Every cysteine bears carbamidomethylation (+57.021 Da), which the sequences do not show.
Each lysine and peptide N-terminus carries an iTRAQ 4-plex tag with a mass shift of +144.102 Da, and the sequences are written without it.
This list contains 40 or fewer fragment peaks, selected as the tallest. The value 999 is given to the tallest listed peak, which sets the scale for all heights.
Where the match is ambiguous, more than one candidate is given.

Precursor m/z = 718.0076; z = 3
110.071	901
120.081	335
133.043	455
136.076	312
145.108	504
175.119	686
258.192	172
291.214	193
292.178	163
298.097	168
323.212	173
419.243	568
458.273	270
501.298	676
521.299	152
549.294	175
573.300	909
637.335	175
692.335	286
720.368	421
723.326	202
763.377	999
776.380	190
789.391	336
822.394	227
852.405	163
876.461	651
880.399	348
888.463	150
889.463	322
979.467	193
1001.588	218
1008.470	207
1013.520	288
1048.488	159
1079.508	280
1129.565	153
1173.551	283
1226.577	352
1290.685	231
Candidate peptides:
- LAEN[Deamidated]FCVCHLATGDMLR, almost certain, 99%
Modified residues: deamidation on N4 | Share of listed intensity explained: 63% | Backbone bonds with an ion: 12 of 16 | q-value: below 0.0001 | From protein: Adenylate kinase 2, mitochondrial (Ak2, Q9WTP6) | Location: 35-51 | Species: Mus musculus | Measured neutral mass: 2151.001 Da | Order taken from the database: A2-E3, T12-D14, M15-L16
Identified fragments: 110.071 immonium H | 120.081 immonium F | 133.043 immonium C(cam) | 145.108 whole tag | 175.119 y1 | 258.192 b1 | 298.097 int CH | 419.243 y3 | 458.273 b3 | 573.300 b4 | 692.335 y6 | 720.368 b5 | 763.377 y7 | 852.405 a6 | 876.461 y8 | 880.399 b6 | 979.467 b7 | 1013.520 y9 | 1173.551 y10

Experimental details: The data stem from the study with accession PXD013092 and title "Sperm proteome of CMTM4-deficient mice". The sample material stems from Mus musculus. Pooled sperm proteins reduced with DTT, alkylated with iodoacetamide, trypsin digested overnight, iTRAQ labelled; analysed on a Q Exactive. The sample: material: sperm; itraq mix: Cmtm4 knockout and wild type. enzyme=trypsin. The instrument in this experiment was Q Exactive.